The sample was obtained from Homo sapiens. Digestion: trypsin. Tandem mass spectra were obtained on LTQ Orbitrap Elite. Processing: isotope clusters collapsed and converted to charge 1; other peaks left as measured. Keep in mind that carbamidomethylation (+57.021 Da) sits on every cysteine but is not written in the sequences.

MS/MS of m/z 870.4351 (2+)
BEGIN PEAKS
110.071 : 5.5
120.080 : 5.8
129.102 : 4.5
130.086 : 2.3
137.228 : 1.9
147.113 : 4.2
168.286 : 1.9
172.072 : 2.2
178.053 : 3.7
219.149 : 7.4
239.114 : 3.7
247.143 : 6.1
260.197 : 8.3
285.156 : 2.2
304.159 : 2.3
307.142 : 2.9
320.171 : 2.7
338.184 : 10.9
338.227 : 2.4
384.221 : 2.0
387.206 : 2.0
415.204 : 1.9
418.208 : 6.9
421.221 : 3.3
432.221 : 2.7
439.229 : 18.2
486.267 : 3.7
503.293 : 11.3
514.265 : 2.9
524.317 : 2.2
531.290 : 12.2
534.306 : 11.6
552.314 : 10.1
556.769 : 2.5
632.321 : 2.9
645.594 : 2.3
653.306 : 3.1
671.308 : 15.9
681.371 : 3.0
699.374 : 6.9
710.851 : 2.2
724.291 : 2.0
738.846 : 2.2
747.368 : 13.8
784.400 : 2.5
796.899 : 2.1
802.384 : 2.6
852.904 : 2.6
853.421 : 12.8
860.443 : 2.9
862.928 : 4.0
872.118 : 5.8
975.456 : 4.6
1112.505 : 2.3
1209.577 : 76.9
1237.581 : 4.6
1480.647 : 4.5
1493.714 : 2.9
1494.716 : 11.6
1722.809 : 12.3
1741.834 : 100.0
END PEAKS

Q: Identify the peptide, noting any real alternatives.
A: FVGNLPHDIDENELK
Estimated confidence: secure, 99%

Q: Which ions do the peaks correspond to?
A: imm(H) at 110.071, imm(F) at 120.080, y(1)-H2O+ at 129.102, y(1)-NH3+ at 130.086, y(1)+ at 147.113, a(2)+ at 219.149, b(2)+ at 247.143, y(2)+ at 260.197, internal-GNL at 285.156, internal-VGNL at 384.221, b(4)+ at 418.208, a(5)+ at 503.293, b(5)-NH3+ at 514.265, b(5)+ at 531.290, y(9)++ at 556.769, y(5)+ at 632.321, y(13)-NH3++ at 738.846, y(13)++ at 747.368, y(14)++ at 796.899, y(7)+ at 860.443, y(8)+ at 975.456, y(9)+ at 1112.505, y(10)+ at 1209.577, b(11)+ at 1237.581, b(13)+ at 1480.647, y(13)+ at 1493.714

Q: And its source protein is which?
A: Ras GTPase-activating protein-binding protein 2 (G3BP2, Q9UN86), residues 334 to 348.

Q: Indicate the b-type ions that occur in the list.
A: b2, b4, b5, b11 and b13.

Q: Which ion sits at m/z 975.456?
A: The ion observed at m/z 975.456 is y(8)+. It represents the last 8 residues (DIDENELK), charge 1+.